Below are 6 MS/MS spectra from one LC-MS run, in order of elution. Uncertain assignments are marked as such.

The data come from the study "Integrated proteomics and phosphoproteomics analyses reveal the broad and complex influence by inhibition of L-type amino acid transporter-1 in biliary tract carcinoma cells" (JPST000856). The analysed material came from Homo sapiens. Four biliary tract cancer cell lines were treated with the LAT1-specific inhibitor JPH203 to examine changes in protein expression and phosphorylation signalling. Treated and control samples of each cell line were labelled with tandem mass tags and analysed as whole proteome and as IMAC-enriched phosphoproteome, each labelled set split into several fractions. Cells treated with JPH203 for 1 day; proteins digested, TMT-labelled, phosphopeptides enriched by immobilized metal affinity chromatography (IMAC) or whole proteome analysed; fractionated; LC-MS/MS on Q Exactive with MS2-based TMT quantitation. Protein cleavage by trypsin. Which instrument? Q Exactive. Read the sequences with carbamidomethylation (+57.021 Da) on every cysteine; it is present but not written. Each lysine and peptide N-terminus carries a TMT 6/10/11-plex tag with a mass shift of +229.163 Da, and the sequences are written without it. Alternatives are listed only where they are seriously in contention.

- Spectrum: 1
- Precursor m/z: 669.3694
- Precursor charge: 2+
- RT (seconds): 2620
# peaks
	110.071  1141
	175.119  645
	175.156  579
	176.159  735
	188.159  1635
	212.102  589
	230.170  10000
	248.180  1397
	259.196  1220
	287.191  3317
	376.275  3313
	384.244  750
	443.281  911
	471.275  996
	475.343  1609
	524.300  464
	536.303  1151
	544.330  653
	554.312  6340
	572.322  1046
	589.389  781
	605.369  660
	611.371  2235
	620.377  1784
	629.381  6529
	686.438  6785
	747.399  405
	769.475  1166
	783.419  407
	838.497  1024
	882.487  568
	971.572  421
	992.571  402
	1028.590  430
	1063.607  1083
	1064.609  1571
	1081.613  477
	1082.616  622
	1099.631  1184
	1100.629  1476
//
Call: GPST[Phospho]PNVK (0.90)
Explained peaks:
* 212.102 = int PN
* 230.170 = whole tag
* 259.196 = a1
* 287.191 = b1
* 376.275 = y1
* 384.244 = b2
* 443.281 = a3
* 471.275 = b3
* 475.343 = y2
* 554.312 = b4-H3PO4
* 589.389 = y3
* 620.377 = parent-H3PO4^2+
* 686.438 = y4
* 769.475 = y5-H3PO4

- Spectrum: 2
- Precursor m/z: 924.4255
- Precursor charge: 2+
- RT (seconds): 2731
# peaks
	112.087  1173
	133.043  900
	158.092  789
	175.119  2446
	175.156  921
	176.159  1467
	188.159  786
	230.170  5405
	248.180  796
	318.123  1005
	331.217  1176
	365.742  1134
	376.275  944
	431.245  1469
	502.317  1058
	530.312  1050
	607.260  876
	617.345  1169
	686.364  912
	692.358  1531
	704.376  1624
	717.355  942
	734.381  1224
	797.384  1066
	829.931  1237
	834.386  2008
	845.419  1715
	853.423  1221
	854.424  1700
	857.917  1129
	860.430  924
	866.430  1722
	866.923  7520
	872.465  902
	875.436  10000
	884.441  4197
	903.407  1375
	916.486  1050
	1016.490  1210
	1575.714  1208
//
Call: TSCRLS[Phospho]GGLGAGSCR (0.90)
Explained peaks:
* 112.087 = R-NH3 immonium
* 133.043 = C(cam) immonium
* 158.092 = y1-NH3
* 175.119 = y1
* 230.170 = whole tag
* 318.123 = y2-NH3
* 331.217 = b1
* 607.260 = y6
* 717.355 = b4-NH3
* 734.381 = b4
* 834.386 = y9
* 875.436 = parent-H3PO4^2+
* 903.407 = y10-H3PO4
* 916.486 = b6-H3PO4
* 1016.490 = y11-H3PO4

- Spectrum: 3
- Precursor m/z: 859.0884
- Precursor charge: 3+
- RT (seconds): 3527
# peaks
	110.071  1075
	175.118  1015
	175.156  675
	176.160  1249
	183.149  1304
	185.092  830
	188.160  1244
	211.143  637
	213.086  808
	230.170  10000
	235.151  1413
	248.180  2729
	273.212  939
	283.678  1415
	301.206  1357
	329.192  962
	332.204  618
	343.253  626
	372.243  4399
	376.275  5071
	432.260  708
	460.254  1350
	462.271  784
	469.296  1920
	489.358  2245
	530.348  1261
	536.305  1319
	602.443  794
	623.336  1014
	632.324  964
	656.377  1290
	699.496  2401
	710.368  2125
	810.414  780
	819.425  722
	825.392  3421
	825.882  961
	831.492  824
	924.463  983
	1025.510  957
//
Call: KESESEDSS[Phospho]DDEPLIK (0.40); alternatively KESESEDS[Phospho]SDDEPLIK (0.40)
Positional isomers that this scan does not fully resolve.
Explained peaks (first sequence):
* 230.170 = whole tag
* 376.275 = y1
* 489.358 = y2
* 602.443 = y3
* 632.324 = b7^2+
* 699.496 = y4

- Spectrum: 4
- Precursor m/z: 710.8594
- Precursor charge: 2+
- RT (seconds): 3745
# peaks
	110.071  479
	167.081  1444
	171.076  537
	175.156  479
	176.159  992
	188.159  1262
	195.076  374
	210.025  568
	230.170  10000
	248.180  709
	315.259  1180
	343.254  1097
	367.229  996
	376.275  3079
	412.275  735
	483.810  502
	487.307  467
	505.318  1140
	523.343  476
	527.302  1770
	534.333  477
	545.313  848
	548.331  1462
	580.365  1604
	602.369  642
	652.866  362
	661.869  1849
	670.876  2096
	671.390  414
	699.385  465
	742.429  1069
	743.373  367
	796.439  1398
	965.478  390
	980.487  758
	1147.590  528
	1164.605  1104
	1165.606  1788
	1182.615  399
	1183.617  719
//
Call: IS[Phospho]DSEGFK (0.95)
Explained peaks:
* 230.170 = whole tag
* 315.259 = a1
* 343.254 = b1
* 376.275 = y1
* 412.275 = b2-H3PO4
* 523.343 = y2
* 527.302 = b3-H3PO4
* 580.365 = y3
* 661.869 = parent-H3PO4^2+
* 743.373 = b5-H3PO4
* 796.439 = y5
* 980.487 = y7-H3PO4

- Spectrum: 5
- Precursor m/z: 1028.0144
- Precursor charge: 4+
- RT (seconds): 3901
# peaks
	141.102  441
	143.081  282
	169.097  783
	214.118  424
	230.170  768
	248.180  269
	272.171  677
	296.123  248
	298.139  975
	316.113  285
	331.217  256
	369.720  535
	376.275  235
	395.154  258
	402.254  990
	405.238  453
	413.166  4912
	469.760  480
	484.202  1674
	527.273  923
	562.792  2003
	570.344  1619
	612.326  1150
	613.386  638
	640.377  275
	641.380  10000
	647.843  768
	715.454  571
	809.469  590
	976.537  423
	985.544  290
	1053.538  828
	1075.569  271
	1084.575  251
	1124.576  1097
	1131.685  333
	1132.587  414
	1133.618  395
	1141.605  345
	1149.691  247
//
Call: TAPAAPAEDAVAAAAAAPSEPSEPS[Phospho]RPS[Phospho]PQPKPRTP (0.15); alternatively TAPAAPAEDAVAAAAAAPSEPS[Phospho]EPSRPS[Phospho]PQPKPRTP (0.10); alternatively TAPAAPAEDAVAAAAAAPS[Phospho]EPSEPSRPS[Phospho]PQPKPRTP (0.10); alternatively TAPAAPAEDAVAAAAAAPSEPSEPSRPS[Phospho]PQPKPRT[Phospho]P (0.10)
Positional isomers that this scan does not fully resolve.
Explained peaks (first sequence):
* 141.102 = int AP-CO
* 143.081 = int AA
* 169.097 = int AP
* 214.118 = int AAA
* 230.170 = whole tag
* 298.139 = int PAE
* 316.113 = int AED
* 331.217 = b1
* 402.254 = b2
* 413.166 = int PAED
* 484.202 = int PAEDA
* 570.344 = b4
* 613.386 = a5
* 641.380 = b5
* 809.469 = b7
* 1053.538 = b9
* 1124.576 = b10
* 1131.685 = y8-H2O
* 1149.691 = y8

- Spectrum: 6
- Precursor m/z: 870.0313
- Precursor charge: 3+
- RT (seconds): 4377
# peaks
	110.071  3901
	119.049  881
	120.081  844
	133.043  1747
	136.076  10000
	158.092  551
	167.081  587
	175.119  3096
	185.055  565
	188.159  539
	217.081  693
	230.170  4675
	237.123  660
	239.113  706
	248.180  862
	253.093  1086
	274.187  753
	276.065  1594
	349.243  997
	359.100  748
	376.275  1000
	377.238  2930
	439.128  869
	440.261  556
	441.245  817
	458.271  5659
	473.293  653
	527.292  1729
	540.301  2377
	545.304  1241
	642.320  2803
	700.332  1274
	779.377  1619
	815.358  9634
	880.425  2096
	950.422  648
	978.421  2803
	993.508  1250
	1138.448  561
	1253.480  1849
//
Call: FYCDYCDTYLTHDS[Phospho]PSVR (0.99)
Explained peaks:
* 110.071 = H immonium
* 120.081 = F immonium
* 133.043 = C(cam) immonium
* 136.076 = Y immonium
* 158.092 = y1-NH3
* 175.119 = y1
* 217.081 = int DT
* 230.170 = whole tag
* 239.113 = int TH
* 253.093 = int HD
* 274.187 = y2
* 276.065 = int CD
* 349.243 = a1
* 377.238 = b1
* 439.128 = int YCD
* 440.261 = y4-H2O
* 441.245 = y4-NH3
* 458.271 = y4
* 527.292 = y5-H3PO4
* 540.301 = b2
* 642.320 = y6-H3PO4
* 700.332 = b3
* 779.377 = y7-H3PO4
* 815.358 = b4
* 880.425 = y8-H3PO4
* 950.422 = a5
* 978.421 = b5
* 993.508 = y9-H3PO4
* 1138.448 = b6
* 1253.480 = b7